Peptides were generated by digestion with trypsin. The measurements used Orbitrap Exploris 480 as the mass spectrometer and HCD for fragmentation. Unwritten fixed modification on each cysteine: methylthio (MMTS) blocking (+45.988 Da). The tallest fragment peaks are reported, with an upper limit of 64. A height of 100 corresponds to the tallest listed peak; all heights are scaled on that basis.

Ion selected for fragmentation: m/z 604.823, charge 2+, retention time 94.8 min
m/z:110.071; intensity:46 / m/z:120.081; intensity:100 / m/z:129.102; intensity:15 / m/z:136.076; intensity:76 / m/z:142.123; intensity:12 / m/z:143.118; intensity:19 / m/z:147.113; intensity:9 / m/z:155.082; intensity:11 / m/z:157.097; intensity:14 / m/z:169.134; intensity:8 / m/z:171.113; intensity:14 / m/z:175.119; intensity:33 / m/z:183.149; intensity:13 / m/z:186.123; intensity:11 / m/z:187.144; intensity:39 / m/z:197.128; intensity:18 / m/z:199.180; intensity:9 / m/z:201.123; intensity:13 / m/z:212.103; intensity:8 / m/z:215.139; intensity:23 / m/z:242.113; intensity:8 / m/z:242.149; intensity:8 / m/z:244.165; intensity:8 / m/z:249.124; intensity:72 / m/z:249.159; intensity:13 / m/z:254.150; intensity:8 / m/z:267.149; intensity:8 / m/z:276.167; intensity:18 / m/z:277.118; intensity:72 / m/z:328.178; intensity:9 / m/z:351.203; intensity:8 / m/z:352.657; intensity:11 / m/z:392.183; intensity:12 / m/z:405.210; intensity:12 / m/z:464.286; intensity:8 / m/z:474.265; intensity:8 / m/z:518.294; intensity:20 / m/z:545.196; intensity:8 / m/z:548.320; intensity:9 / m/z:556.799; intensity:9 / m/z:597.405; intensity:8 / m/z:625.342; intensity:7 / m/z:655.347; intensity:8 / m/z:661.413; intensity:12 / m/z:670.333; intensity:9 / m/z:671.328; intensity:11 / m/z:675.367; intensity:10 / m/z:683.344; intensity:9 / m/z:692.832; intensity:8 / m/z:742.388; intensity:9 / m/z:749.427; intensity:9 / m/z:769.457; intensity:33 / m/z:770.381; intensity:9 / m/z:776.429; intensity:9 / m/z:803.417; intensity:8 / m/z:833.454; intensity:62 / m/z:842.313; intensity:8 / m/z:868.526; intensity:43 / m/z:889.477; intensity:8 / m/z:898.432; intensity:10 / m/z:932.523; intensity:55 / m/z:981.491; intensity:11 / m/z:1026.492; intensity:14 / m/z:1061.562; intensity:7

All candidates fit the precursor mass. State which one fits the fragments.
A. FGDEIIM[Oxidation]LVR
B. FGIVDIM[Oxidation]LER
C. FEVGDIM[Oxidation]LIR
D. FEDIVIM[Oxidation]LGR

Answer: C
Series b and y, matched ions: 2 for A, 2 for B, 8 for C and 4 for D.

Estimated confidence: firm
Identified fragments: 120.081 -> imm F, 175.119 -> y1, 249.124 -> a2, 277.118 -> b2, 548.320 -> y4, 597.405 -> y5-64, 661.413 -> y5, 769.457 -> y7-64, 776.429 -> y6, 833.454 -> y7, 868.526 -> y8-64, 932.523 -> y8, 1061.562 -> y9